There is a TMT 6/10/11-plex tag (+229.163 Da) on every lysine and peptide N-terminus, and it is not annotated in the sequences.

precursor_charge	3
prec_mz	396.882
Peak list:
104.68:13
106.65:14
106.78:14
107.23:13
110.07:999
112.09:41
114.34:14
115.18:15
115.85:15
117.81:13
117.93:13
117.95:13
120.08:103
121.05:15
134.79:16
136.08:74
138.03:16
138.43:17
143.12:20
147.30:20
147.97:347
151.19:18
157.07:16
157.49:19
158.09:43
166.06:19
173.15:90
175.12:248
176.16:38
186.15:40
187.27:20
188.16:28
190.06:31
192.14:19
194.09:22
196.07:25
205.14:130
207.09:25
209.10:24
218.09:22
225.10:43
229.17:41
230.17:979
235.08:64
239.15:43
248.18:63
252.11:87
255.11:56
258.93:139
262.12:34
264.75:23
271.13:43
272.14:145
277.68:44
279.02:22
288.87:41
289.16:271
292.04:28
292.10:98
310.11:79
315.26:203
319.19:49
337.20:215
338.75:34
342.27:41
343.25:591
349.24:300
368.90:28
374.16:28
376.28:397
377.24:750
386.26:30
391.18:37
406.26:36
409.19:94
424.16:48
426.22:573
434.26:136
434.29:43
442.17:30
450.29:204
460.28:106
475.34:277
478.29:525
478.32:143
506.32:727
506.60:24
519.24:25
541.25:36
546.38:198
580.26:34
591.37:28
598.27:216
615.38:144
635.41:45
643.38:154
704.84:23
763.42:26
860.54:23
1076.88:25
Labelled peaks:
110.07 → Imm-H
112.09 → Imm-R-NH3
120.08 → Imm-F
158.09 → y1-NH3
175.12 → y1
230.17 → cleaved tag
252.11 → internal HN
262.12 → y4-H2O^2+
271.13 → y4^2+
272.14 → y2-NH3
289.16 → y2
310.11 → internal GDH
349.24 → a1
377.24 → b1
409.19 → y3-NH3
424.16 → internal GDHN
426.22 → y3
450.29 → a2
460.28 → b2-H2O
478.29 → b2
541.25 → y4
580.26 → y5-H2O
591.37 → b3
598.27 → y5
763.42 → b5
Likeliest peptide: FTIGDHNR
Reliability: near certain
Elemental formula: C49[13C]4H82N15[15N]O15 | Matched intensity: 52% | Backbone bonds with an ion: 7 of 7

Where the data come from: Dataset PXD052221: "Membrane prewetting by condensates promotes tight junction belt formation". Species: Canis lupus familiaris. enzyme=trypsin. The spectra were recorded on Orbitrap Fusion Lumos.